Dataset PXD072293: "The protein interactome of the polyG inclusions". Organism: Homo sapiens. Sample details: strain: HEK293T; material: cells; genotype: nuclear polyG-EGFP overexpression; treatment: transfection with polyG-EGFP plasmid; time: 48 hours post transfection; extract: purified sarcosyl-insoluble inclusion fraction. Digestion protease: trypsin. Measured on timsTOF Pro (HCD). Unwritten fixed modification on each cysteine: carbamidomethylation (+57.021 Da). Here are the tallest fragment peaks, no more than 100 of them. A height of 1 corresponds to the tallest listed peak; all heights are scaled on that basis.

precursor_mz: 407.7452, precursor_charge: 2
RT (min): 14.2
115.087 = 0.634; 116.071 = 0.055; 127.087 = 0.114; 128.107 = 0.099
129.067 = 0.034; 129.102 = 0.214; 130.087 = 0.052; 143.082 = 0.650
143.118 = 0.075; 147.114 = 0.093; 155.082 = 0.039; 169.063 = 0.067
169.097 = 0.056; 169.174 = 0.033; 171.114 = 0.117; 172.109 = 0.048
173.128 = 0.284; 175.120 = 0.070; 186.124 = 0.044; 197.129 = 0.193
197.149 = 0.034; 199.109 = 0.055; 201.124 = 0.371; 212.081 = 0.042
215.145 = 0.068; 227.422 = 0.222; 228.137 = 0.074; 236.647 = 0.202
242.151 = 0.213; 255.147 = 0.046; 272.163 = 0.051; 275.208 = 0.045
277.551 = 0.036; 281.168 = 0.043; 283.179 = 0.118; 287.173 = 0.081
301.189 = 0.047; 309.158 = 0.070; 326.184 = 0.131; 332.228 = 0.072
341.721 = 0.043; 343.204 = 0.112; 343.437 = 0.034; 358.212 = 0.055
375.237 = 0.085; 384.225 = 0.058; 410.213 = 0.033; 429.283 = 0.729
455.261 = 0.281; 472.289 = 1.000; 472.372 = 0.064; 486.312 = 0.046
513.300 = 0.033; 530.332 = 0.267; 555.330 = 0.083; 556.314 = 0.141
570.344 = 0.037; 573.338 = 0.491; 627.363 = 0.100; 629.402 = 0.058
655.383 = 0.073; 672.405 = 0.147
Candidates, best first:
* AAVTPGK[+43.0058]K 0.85
PTMs: carbamylation on K7
Elemental formula: C35H63N11O11
Precursor error: +6.1 ppm
Bonds covered: 5 of 7
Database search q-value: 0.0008
Protein: Nucleolin (NCL, P19338)
Protein positions: 81-88
Organism: Homo sapiens
Residues the ladder does not order: G6-K7
Peaks accounted for:
- 147.114: y1 +K
- 375.237: y3 +GK[+43.0058]
- 472.289: y4 +P
- 236.647: y4^2
- 573.338: y5 +T
- 287.173: y5^2
- 672.405: y6 +V
- 143.082: b2 +AA
- 242.151: b3 +V
- 343.204: b4 +T
- 129.102: y1-H2O
- 130.087: y1-NH3
- 301.189: y2-NH3
- 358.212: y3-NH3
- 455.261: y4-NH3
- 228.137: y4-NH3^2
- 555.330: y5-H2O
- 556.314: y5-NH3
- 655.383: y6-NH3
- 115.087: a2
- 127.087: int. PG-CO
- 143.118: int. AV-CO
- 155.082: int. PG
- 171.114: int. AV
- 173.128: int. VT-CO
- 199.109: int. TP
- 201.124: int. VT
- 272.163: int. AVT
- 326.184: int. PGK[+43.0058]